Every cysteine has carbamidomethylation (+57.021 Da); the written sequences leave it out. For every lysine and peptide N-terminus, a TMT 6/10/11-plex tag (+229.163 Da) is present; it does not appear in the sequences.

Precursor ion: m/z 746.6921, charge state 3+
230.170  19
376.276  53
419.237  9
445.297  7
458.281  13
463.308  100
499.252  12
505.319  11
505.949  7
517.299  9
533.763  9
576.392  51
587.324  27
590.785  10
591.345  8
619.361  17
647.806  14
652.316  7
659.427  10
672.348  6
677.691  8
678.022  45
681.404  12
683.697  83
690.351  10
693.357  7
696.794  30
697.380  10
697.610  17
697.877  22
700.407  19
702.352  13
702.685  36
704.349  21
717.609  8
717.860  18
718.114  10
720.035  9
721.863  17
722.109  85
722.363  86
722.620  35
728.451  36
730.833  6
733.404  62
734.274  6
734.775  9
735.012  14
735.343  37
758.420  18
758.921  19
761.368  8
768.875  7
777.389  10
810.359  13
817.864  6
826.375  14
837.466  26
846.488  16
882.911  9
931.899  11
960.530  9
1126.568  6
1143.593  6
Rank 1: LDEIHCS[Phospho]NNINNEK - 99%
Formula: C84[13C]8H151N24[15N]2O34PS
Explained intensity: 34%
From protein: Oocyst rupture protein 1, putative (PF3D7_1146600, Q8IHQ2)
Position in protein: 43-56
Order not shown by the fragments: L1-D2, S7-N8
Fragment annotation:
230.170  19 tag ion
376.276  53 y1
419.237  9 b5++
445.297  7 ?
458.281  13 b2
463.308  100 ?
499.252  12 b6++
505.319  11 y2
505.949  7 ?
517.299  9 ?
533.763  9 b7-H3PO4++
576.392  51 ?
587.324  27 b3
590.785  10 b8-H3PO4++
591.345  8 ?
619.361  17 y3
647.806  14 b9-H3PO4++
652.316  7 y9-H3PO4++
659.427  10 ?
672.348  6 ?
677.691  8 ?
678.022  45 ?
681.404  12 ?
683.697  83 ?
690.351  10 ?
693.357  7 ?
696.794  30 b9++
697.380  10 ?
697.610  17 ?
697.877  22 ?
700.407  19 b4
702.352  13 ?
702.685  36 ?
704.349  21 b10-H3PO4++
717.609  8 ?
717.860  18 ?
718.114  10 ?
720.035  9 ?
721.863  17 ?
722.109  85 ?
722.363  86 ?
722.620  35 ?
728.451  36 ?
730.833  6 ?
733.404  62 y4
734.274  6 ?
734.775  9 ?
735.012  14 ?
735.343  37 ?
758.420  18 ?
758.921  19 ?
761.368  8 b11-H3PO4++
768.875  7 ?
777.389  10 y11-H3PO4++
810.359  13 b11++
817.864  6 y11-NH3++
826.375  14 y11++
837.466  26 b5
846.488  16 y5
882.911  9 b13-H3PO4++
931.899  11 b13++
960.530  9 y6
1126.568  6 ?
1143.593  6 y8-H3PO4

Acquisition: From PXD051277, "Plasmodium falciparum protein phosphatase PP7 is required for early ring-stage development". Derived from Plasmodium falciparum 3D7. Recorded for this sample: strain: 3D7 DiCre PP7-HA:loxP; material: schizonts (saponin-lysed parasite pellet); medium: RPMI 1640 with Albumax II in human erythrocytes; extract: SMOAC phosphopeptide enrichment, basic reversed-phase fractionation; tmt channels: vehicle (DMSO) vs rapamycin-induced PP7 disruption, 5 each; fraction: fraction 4. The peptides come from proteins digested with trypsin. Instrument: Orbitrap Eclipse (fragmentation by CID).